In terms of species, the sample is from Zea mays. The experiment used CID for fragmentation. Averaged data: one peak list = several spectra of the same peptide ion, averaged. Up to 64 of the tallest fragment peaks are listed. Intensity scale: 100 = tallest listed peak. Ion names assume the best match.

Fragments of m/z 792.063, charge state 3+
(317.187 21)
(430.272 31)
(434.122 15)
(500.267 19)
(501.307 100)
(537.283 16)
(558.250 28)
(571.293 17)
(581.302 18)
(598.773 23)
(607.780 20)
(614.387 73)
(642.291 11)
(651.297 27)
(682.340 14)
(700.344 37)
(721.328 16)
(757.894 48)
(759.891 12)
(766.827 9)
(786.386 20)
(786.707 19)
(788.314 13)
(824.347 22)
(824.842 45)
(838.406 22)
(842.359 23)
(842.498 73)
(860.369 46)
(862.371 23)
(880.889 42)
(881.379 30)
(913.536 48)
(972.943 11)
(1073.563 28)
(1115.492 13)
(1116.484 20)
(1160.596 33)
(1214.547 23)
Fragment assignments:
317.187: y3
430.272: y4
501.307: y5
614.387: y6
842.498: y8
913.536: y9
1073.563: y10
537.283: y10^2
1160.596: y11
757.894: y15^2
500.267: b4
571.293: b5
700.344: b6
860.369: b7
1115.492: b10
558.250: b10^2
1214.547: b11
607.780: b11^2
651.297: b12^2
766.827: b14^2
824.347: b15^2
880.889: b16^2
972.943: b18^2
682.340: b6-18
842.359: b7-18
598.773: b11-18^2
642.291: b12-18^2
786.386: precursor-17^3
434.122: int(SC(cam)AD)
786.707: precursor-17^3 13C
881.379: b16^2 13C
Rank 1: EKLEAEC(cam)PGTVSC(cam)ADLLAIAAR [confident]
Bond coverage: 14 of 21
Order taken from the database: E1-E4, P8-T10, A20-R22